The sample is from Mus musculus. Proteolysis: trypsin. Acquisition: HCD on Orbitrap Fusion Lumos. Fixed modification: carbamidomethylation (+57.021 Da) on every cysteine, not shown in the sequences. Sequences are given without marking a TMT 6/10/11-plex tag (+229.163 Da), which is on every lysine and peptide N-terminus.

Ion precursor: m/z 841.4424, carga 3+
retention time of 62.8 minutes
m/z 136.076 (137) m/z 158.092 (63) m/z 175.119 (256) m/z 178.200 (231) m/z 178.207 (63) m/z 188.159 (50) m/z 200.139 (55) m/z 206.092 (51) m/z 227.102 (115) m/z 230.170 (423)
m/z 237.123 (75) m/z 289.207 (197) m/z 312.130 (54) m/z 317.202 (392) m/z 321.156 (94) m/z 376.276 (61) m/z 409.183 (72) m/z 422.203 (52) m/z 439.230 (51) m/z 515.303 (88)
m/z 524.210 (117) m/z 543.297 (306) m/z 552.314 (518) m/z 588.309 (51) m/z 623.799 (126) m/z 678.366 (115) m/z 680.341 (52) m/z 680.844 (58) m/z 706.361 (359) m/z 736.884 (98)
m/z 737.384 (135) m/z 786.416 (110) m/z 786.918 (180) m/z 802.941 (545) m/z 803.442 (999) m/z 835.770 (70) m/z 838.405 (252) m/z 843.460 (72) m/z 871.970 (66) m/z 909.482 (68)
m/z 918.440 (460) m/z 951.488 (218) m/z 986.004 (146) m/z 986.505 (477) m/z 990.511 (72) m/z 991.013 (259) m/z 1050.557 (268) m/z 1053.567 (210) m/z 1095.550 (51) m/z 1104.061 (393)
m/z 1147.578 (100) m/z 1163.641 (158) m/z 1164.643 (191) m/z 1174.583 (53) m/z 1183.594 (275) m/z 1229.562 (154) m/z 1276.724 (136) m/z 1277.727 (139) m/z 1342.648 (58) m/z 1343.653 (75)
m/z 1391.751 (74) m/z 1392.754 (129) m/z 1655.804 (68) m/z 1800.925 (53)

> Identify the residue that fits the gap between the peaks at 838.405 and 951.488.
Observed 113.083, residue mass 113.084, matched to leucine or isoleucine (L/I).

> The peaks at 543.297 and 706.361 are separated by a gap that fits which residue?
The distance between the peaks is 163.064, which fits the residue mass of tyrosine (Y), 163.063.

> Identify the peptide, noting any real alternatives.
SPEYPDGRDIIVIGNDITYR
Probability: 99%

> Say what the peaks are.
y1+ 175.119
y3+ 439.230
y4+ 552.314
y7+ 838.405
y8+ 951.488
y9+ 1050.557
y10+ 1163.641
y11+ 1276.724
y12+ 1391.751
y14++ 802.941
y17++ 990.511
b1+ 317.202
b3+ 543.297
b4+ 706.361
b6+ 918.440
b9++ 623.799
b10++ 680.341
b11++ 736.884
b12++ 786.416
b16++ 986.004
y1-NH3+ 158.092
y2-NH3+ 321.156
y3-NH3+ 422.203
b9-NH3+ 1229.562
b10-NH3+ 1342.648
a1+ 289.207
a3+ 515.303
a4+ 678.366
precursor-NH3+++ 835.770
internal-PE 227.102
imm. Y 136.076
intact tag 230.170
b10++ isotope 680.844
b11++ isotope 737.384
b12++ isotope 786.918
y14++ isotope 803.442
y10+ isotope 1164.643
y11+ isotope 1277.727
b10-NH3+ isotope 1343.653

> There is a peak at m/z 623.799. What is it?
The annotation at m/z 623.799 is b9++, which stands for the first 9 residues (SPEYPDGRD), charge 2+.

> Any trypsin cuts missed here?
Count: 1. Location: after R8.